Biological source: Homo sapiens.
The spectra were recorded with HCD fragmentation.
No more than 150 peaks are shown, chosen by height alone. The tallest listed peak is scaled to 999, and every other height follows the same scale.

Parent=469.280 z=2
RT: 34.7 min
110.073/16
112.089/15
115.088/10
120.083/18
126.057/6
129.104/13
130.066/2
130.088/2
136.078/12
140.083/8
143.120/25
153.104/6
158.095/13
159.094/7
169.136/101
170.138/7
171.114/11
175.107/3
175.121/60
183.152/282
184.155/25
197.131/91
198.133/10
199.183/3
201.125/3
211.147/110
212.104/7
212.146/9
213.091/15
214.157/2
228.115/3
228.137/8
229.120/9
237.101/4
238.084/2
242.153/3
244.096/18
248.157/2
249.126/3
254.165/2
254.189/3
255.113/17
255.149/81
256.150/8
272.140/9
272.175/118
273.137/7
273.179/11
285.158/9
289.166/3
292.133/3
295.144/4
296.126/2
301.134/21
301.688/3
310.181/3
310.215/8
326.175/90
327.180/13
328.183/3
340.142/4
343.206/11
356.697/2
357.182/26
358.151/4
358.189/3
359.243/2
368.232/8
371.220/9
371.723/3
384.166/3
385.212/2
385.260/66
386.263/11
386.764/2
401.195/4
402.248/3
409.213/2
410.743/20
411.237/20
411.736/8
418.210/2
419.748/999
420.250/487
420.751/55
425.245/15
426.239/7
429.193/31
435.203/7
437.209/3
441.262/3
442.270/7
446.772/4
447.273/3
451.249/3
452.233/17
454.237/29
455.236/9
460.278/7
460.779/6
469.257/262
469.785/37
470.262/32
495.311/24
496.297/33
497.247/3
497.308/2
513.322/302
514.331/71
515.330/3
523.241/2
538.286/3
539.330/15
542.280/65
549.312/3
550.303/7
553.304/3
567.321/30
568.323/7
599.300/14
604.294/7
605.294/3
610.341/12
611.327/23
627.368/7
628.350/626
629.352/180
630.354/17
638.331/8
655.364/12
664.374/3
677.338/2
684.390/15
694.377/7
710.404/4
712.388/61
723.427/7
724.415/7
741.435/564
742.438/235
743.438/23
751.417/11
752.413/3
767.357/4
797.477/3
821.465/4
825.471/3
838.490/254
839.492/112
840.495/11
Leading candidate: VPLDQLPR - secure
PTMs: none
Theoretical neutral mass: 936.5393 Da
Share of listed intensity explained: 83%
Peak labels: Imm-R-NH3 112.089 | y1-NH3+ 158.095 | a2+ 169.136 | a2+ 13C 170.138 | y1+ 175.121 | int. PL-CO 183.152 | int. PL-CO 13C 184.155 | b2+ 197.131 | b2+ 13C 198.133 | int. LD-CO 201.125 | int. PL 211.147 | int. QL-CO 214.157 | int. LD 229.120 | int. QL 242.153 | int. DQ 244.096 | y2-H2O+ 254.165 | y2-NH3+ 255.149 | y2-NH3+ 13C 256.150 | y2+ 272.175 | y2+ 13C 273.179 | b3+ 310.215 | int. PLD 326.175 | int. PLD 13C 327.180 | int. PLD 13C2 328.183 | int. LDQ 357.182 | y3-NH3+ 368.232 | y6++ 371.220 | y6++ 13C 371.723 | y3+ 385.260 | y3+ 13C 386.263 | y7-H2O++ 410.743 | y7-NH3++ 411.237 | y7-NH3++ 13C 411.736 | y7++ 419.748 | y7++ 13C 420.250 | y7++ 13C2 420.751 | b4+ 425.245 | int. PLDQ 454.237 | int. PLDQ 13C 455.236 | prec-H2O++ 460.278 | prec-H2O++ 13C 460.779 | y4-H2O+ 495.311 | y4-NH3+ 496.297 | y4+ 513.322 | b5+ 553.304 | int. PLDQL 567.321 | int. PLDQL 13C 568.323 | y5-H2O+ 610.341 | y5-NH3+ 611.327 | y5+ 628.350 | y5+ 13C 629.352 | y5+ 13C2 630.354 | int. PLDQLP 664.374 | y6-H2O+ 723.427 | y6-NH3+ 724.415 | y6+ 741.435 | y6+ 13C 742.438 | y6+ 13C2 743.438 | y7-NH3+ 821.465 | y7+ 838.490 | y7+ 13C 839.492 | y7+ 13C2 840.495